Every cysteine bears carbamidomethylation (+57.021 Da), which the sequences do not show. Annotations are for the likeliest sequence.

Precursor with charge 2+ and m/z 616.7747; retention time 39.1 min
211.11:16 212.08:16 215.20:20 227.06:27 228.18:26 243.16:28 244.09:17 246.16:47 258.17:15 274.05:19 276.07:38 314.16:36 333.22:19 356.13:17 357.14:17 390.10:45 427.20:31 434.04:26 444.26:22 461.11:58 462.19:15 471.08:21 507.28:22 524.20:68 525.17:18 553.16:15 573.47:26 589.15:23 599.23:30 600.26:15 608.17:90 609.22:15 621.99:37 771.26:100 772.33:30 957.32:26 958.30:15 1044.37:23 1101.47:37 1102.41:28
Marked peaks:
m/z 771.26: y7
m/z 608.17: y6
m/z 461.11: y5
m/z 390.10: y4
m/z 276.07: y2
m/z 1101.47: y10
m/z 772.33: y7 iso1
m/z 1102.41: y10 iso1
m/z 434.04: a4
m/z 957.32: y8 or b9
m/z 1044.37: y9
m/z 333.22: y3
m/z 609.22: y6 iso1
Candidate: MGSWYFAGGEK (near certain)
Precursor error: +1.3 ppm
Share of listed intensity explained: 45%
From protein: Putative major teichoic acid biosynthesis protein C (tagC, P27622)
Protein positions: 392-402
Species: Bacillus subtilis
Measured neutral mass: 1231.535 Da

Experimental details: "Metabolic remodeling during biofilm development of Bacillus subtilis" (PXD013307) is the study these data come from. Sample organism: Bacillus subtilis subsp. subtilis NCIB 3610 = ATCC 6051 = DSM 10. Experimental condition: strain: NCIB 3610; material: pellicle biofilm cells; time: 32 h. The protease used was trypsin. Peptides were fragmented with HCD. MS2 resolution: low (0.5 m/z tolerance).